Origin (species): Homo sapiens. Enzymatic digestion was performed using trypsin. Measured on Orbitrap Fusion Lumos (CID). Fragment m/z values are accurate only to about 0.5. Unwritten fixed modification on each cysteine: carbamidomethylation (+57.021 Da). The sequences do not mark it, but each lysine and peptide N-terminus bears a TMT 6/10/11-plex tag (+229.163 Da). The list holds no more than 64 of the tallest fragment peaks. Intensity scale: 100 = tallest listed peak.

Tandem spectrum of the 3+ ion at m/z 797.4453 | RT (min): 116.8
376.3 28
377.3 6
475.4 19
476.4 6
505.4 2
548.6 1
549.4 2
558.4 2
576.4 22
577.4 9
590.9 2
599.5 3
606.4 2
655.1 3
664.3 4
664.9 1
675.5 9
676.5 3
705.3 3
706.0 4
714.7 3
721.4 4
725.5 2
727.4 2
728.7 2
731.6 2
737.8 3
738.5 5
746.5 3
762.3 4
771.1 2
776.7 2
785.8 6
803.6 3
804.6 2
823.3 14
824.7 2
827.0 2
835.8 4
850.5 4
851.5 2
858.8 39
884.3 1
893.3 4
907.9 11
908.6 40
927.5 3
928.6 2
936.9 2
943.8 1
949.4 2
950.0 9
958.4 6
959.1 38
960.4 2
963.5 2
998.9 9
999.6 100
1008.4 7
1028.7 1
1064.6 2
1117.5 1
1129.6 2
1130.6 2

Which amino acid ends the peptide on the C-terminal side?
Lysine, K.

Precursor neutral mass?
Mass (neutral) 2389.314 Da, computed as (m/z − 1.00728) × 3.

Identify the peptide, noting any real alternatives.
IQQQAETTSEELGAVTVK, probability 0.99

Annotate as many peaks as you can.
y1 (376.3); y1 M+1 (377.3); y2 (475.4); y2 M+1 (476.4); y3 (576.4); y3 M+1 (577.4); b3 (599.5); y4 (675.5); y4 M+1 (676.5); b11^2+ (737.8); y5 (746.5); y6 (803.6); b13^2+ or y14-H2O^2+ (823.3); b14^2+ (858.8); b15^2+ (907.9); b6 (927.5); b6 M+1 (928.6); y16^2+ (960.4); b17-H2O^2+ (998.9); b8 (1129.6); b8 M+1 (1130.6)

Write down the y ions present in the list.
y1, y2, y3, y4, y5, y6 and y16.

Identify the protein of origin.
Protein unc-13 homolog D (UNC13D, Q70J99), residues 900 to 917.

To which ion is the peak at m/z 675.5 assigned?
The identity of the m/z 675.5 peak is y4: the last 4 residues (VTVK), charge 1+.

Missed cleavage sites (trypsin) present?
No site was missed.